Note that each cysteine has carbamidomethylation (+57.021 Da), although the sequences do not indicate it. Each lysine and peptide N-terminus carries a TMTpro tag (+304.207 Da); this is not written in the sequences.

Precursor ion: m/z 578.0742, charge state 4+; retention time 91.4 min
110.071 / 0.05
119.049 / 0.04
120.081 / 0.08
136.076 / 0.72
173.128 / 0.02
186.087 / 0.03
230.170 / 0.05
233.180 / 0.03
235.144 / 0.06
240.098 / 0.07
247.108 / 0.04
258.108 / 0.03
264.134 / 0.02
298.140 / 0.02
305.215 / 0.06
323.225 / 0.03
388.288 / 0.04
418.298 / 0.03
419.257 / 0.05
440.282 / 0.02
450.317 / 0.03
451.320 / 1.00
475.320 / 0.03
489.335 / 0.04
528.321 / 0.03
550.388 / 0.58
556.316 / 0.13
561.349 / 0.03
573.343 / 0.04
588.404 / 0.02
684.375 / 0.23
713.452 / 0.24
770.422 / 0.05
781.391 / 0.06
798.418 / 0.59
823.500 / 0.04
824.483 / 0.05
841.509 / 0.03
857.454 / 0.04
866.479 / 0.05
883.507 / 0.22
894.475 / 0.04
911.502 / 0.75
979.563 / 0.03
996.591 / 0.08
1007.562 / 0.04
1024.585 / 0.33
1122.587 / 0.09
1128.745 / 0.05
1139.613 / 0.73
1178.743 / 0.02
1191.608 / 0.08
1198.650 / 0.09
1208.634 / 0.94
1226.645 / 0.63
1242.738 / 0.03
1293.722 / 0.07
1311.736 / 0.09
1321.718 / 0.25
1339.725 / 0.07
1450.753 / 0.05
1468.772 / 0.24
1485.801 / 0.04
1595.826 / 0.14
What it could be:
1. NHQNLLDSLEQYVK (0.99)
PTMs: only the fixed ones; Formula: C90[13C]14H167N23[15N]4O31; Theoretical neutral mass: 2308.2672 Da; Matched intensity: 87%; Cleavages seen: 13 of 13; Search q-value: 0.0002; Species: Rattus norvegicus; Residues the ladder does not order: none
Annotation:
mz,ion
110.071,immonium H
136.076,immonium Y
240.098,int(EQ-H2O)
258.108,int(EQ)
305.215,cleaved tag
419.257,b1
451.320,y1
528.321,a2
550.388,y2
556.316,b2
684.375,b3
713.452,y3
770.422,a4
781.391,b4-NH3
798.418,b4
823.500,y4-H2O
824.483,y4-NH3
841.509,y4
883.507,a5
894.475,b5-NH3
911.502,b5
996.591,a6
1007.562,b6-NH3
1024.585,b6
1122.587,b7-NH3
1139.613,b7
1198.650,a8
1208.634,b8-H2O
1226.645,b8
1311.736,a9
1321.718,b9-H2O
1339.725,b9
1450.753,b10-H2O
1468.772,b10

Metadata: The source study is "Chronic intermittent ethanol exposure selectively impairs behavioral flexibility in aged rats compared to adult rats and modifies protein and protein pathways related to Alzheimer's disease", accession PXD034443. Sample from Rattus norvegicus. Proteolytic enzyme: trypsin. The mass spectrometer was Q Exactive HF.